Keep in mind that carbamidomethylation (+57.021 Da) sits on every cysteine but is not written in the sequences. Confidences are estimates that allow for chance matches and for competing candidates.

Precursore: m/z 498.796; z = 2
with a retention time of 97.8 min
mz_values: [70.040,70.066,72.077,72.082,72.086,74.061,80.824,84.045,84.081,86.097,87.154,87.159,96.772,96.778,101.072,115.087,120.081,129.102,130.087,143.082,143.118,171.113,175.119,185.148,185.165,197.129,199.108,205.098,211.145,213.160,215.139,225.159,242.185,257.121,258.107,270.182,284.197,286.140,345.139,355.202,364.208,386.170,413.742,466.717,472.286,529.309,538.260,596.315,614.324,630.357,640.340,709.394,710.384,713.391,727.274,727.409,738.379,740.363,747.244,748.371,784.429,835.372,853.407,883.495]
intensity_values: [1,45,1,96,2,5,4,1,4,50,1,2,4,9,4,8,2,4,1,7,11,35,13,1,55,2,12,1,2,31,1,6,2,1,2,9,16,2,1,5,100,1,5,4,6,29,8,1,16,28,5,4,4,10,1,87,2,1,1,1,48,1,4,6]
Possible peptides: {"LVAVDPVGAR": 0.95}
PTMs: none | Monoisotopic mass: 995.5764 Da | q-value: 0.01 | Neutral mass: 995.577 Da
Annotation:
70.07 → imm. P
72.08 → imm. V
86.10 → imm. L/I
143.12 → VA-CO internal
171.11 → VA internal
175.12 → y1
185.17 → a2
197.13 → PV internal
213.16 → b2
270.18 → VAV internal
284.20 → b3
286.14 → AVD internal
596.32 → y6-H2O
614.32 → y6
713.39 → y7
784.43 → y8
883.50 → y9

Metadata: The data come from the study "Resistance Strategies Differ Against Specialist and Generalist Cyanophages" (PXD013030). The sample: organism: Synechococcus; treatment: cyanophage infection. Digestion was done with trypsin. Fragmentation: HCD; instrument: Q Exactive.